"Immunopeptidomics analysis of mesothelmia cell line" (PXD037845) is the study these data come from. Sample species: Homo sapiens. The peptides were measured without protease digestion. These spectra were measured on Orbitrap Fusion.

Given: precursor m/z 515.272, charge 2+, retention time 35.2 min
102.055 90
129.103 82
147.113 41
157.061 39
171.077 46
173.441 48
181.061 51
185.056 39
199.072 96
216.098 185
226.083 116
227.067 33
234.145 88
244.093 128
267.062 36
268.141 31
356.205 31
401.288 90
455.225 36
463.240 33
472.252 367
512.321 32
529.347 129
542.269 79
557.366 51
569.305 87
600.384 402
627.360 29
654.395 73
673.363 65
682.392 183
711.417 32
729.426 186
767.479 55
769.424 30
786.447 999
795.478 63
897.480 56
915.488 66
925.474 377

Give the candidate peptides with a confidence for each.
NEGEAQRLI, probability 99%

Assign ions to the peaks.
401.288 is y3, 529.347 is y4, 600.384 is y5, 729.426 is y6, 786.447 is y7, 915.488 is y8, 244.093 is b2, 512.321 is y4-NH3, 711.417 is y6-H2O, 769.424 is y7-NH3, 897.480 is y8-H2O, 226.083 is b2-H2O, 227.067 is b2-NH3, 216.098 is a2, 356.205 is int. AQR, 102.055 is immonium E
Probably co-isolated: RTVDPLLSK (2+), giving 147.113 is y1, 234.145 is y2, 472.252 is b4, 557.366 is y5, 569.305 is b5, 682.392 is b6, 795.478 is b7